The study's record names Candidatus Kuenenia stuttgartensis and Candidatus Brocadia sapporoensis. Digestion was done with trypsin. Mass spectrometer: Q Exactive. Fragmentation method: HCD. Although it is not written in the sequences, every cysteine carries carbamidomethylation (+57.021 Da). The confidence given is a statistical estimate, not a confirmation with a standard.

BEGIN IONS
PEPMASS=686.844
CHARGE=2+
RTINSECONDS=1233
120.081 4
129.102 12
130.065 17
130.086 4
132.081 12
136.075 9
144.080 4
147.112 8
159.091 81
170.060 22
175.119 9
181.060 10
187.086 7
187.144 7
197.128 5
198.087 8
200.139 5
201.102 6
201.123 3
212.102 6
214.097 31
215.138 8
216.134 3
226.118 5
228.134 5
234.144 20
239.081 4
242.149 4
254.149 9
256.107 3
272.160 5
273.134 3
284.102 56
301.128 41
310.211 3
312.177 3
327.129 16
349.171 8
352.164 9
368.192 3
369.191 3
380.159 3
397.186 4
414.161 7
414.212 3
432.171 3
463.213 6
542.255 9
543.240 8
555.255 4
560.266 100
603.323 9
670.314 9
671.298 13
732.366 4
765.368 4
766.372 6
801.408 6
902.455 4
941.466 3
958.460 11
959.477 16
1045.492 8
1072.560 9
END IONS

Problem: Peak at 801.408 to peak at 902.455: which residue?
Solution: Delta = 101.047; match: threonine (T) (residue mass 101.048).

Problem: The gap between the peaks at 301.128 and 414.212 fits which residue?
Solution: A residue mass of 113.084, that of leucine or isoleucine (L/I), matches the observed gap of 113.084.

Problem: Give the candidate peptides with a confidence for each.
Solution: WNLGTLQPNDSK
Probability correct: 99%

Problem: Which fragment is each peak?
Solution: 129.102 y1-18, 130.086 y1-17, 147.112 y1, 159.091 W immonium, 200.139 internal NL-28, 212.102 internal PN, 216.134 y2-18, 226.118 internal QP, 228.134 internal NL, 234.144 y2, 242.149 internal LQ, 254.149 internal LGT-18, 272.160 internal LGT, 273.134 a2, 284.102 b2-17, 301.128 b2, 327.129 internal PND, 349.171 y3, 397.186 b3-17, 414.161 internal PNDS, 414.212 b3, 463.213 y4, 542.255 y5-18, 543.240 y5-17, 555.255 b5-17, 560.266 y5, 670.314 y6-18, 671.298 y6-17, 801.408 y7, 902.455 y8, 941.466 y9-18, 959.477 y9, 1072.560 y10
Likely also present: ITISPEEPFSPR/2 at m/z 686.86, with 175.119 y1, 215.138 b2, 603.323 y5, 732.366 y6, 958.460 y8, 1045.492 y9